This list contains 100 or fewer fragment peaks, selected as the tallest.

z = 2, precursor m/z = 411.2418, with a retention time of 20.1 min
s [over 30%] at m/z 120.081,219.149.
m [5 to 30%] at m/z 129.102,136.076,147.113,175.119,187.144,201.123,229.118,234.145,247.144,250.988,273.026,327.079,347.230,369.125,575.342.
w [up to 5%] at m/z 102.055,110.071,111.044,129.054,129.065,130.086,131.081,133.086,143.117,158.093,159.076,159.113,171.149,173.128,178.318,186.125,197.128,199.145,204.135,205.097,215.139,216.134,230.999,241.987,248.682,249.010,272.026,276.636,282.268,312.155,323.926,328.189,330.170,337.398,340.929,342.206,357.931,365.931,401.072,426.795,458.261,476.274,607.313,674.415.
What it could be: {"FVVELSK": 0.99}
Modified residues: none | Calculated monoisotopic mass: 820.4695 Da | Mass error: -0.5 ppm | Explained intensity: 73% | Bonds covered: 6 of 6 | Observed mass: 820.469 Da | Cleavage: one end was not made by the enzyme | Stretches of unproven order: none
Explained peaks: 120.08 -> immonium F, 219.15 -> a2+, 234.15 -> y2+, 229.12 -> internal VE, 129.10 -> y1-H2O+, 147.11 -> y1+, 575.34 -> y5+, 347.23 -> y3+, 247.14 -> b2+, 201.12 -> internal LS, 216.13 -> y2-H2O+, 130.09 -> y1-NH3+, 476.27 -> y4+, 674.42 -> y6+, 102.06 -> immonium E, 328.19 -> internal VVE, 342.21 -> internal VEL, 171.15 -> internal VV-CO, 458.26 -> y4-H2O+, 312.16 -> internal ELS-H2O, 199.15 -> internal VV, 173.13 -> internal LS-CO, 330.17 -> internal ELS

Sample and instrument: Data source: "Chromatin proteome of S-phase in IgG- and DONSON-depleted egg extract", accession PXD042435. Sample origin: Xenopus laevis. Experimental condition: material: egg extract replicating chromatin; fraction: band 07. The sample was digested using trypsin. Data were collected on Orbitrap Fusion Lumos.